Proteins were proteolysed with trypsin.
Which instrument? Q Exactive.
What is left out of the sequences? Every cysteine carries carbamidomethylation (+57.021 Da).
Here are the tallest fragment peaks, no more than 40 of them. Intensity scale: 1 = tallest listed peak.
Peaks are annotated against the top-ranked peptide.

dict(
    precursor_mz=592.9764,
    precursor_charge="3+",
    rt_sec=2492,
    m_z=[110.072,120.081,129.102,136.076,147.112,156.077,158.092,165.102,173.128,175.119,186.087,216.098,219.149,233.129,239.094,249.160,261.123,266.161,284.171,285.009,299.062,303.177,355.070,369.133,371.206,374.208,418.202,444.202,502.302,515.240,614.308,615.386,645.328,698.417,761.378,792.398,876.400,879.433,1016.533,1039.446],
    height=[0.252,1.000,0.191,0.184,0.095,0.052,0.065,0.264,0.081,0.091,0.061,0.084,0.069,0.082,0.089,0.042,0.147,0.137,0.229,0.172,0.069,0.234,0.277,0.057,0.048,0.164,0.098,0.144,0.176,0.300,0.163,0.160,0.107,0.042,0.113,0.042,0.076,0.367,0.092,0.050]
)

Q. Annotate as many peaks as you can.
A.
110.07 → imm. H
120.08 → imm. F
129.10 → y1-H2O
136.08 → imm. Y
147.11 → y1
158.09 → int(NA-CO)
186.09 → int(NA)
216.10 → int(TN)
233.13 → int(PY-CO)
261.12 → int(PY)
266.16 → y2-H2O
284.17 → y2
369.13 → int(ACH)
371.21 → b3-H2O
374.21 → int(PYL)
444.20 → y3
502.30 → b4
515.24 → y4
614.31 → y5
615.39 → b5
698.42 → b6-H2O
761.38 → y6
876.40 → y7
1016.53 → b9

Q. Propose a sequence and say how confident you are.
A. KPYLITNADFVACHK
Match confidence: 99%
Looks chimeric with: FCSFNIDGAR [z=2] - y1 175.12, y3 303.18, y4 418.20, y6 645.33, y7 792.40, y8 879.43